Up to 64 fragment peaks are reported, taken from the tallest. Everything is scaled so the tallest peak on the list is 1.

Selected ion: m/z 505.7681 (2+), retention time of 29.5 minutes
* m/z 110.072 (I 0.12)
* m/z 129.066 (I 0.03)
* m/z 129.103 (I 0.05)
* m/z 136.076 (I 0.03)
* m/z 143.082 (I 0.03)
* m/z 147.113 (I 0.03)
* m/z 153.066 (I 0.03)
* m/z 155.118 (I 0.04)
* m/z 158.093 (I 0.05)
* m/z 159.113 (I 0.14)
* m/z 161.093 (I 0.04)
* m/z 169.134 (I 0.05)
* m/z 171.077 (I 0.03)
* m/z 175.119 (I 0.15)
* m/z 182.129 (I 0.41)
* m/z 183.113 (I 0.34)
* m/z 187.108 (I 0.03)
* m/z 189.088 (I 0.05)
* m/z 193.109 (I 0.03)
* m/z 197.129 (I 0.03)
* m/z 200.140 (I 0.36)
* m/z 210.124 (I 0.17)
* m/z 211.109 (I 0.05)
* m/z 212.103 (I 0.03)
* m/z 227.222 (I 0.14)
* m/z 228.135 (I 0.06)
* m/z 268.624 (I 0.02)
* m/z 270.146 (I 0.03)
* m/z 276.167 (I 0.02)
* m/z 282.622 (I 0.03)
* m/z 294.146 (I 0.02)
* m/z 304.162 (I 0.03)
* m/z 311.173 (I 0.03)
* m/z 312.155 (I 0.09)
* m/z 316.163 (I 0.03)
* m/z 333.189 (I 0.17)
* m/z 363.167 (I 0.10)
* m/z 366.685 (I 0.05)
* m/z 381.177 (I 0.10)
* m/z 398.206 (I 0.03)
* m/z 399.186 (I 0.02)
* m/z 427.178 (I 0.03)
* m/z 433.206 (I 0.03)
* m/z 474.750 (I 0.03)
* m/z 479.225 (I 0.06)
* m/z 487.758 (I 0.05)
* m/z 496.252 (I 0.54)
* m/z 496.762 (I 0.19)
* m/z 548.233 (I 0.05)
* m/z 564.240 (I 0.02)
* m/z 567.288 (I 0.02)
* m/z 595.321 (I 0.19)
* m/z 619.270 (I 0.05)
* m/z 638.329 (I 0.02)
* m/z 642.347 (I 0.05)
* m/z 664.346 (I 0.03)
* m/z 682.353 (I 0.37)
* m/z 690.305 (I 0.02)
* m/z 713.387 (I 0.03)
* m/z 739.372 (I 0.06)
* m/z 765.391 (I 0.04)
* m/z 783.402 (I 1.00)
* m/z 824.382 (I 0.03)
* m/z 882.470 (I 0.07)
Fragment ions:
ion	m/z
y1 +R	175.119
y2 +T	276.167
y3 +G	333.189
y4 +Y	496.252
y5 +V	595.321
y6 +S	682.353
y7 +T	783.402
y8 +V	882.470
b2 +QV	228.135
y1-17	158.093
y3-17	316.163
y4-17	479.225
y6-18	664.346
y7-18	765.391
b2-18	210.124
b2-17	211.109
b3-18	311.173
b3-17	312.155
b4-18	398.206
b4-17	399.186
a2	200.140
precursor-18^2	496.762
internal-SV-28	159.113
internal-TS-28	161.093
internal-TS-18	171.077
internal-SV	187.108
internal-TS	189.088
imm Y	136.076
Proposed peptides:
* QVTSVYGTR, probability 0.99
Modified residues: none
Monoisotopic mass: 1009.5193 Da
Precursor error: +2.4 ppm
Share of listed intensity explained: 64%
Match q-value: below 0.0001
Organism: Danio rerio
Precursor neutral mass: 1009.522 Da

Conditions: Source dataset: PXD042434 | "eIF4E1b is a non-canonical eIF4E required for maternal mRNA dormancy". The sample analysed here came from Danio rerio. The proteins had been digested by trypsin. Fragmentation mode: HCD.